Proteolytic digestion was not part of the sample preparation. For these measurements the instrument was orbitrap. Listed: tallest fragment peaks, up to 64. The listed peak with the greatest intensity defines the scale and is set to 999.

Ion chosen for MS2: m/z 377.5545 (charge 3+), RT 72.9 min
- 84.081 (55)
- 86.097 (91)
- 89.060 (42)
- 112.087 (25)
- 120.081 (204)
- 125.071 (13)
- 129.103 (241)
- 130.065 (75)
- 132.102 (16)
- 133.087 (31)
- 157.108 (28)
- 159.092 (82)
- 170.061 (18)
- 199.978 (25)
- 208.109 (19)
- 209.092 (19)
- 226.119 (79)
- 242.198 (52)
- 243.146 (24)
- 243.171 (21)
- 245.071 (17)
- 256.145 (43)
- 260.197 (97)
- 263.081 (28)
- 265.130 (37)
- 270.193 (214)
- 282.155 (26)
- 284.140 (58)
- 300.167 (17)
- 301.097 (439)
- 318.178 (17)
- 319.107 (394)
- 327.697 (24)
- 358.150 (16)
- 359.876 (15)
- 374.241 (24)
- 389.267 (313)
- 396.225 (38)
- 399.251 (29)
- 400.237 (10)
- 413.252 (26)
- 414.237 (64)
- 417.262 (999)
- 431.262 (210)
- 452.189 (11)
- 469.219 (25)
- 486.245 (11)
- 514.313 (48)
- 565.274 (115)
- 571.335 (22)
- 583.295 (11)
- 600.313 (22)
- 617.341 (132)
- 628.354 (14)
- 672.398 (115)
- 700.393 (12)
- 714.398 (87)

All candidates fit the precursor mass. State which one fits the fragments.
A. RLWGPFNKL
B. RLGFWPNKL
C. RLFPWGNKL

Option C.

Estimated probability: 99%
Peak annotations: immonium K-NH3 (84.081); immonium L/I (86.097); immonium R-NH3 (112.087); immonium F (120.081); y1 (132.102); immonium W (159.092); a2 (242.198); int. NK (243.146); y2-NH3 (243.171); int. PW-CO (256.145); y2 (260.197); b2 (270.193); int. PW (284.140); int. GNK (300.167); int. WGN (358.150); y3 (374.241); a3 (389.267); b3-H2O (399.251); b3-NH3 (400.237); y4-H2O (413.252); y4-NH3 (414.237); b3 (417.262); y4 (431.262); int. WGNK (486.245); b4 (514.313); y5-NH3 (600.313); y5 (617.341); a5 (672.398); b5 (700.393); y6 (714.398)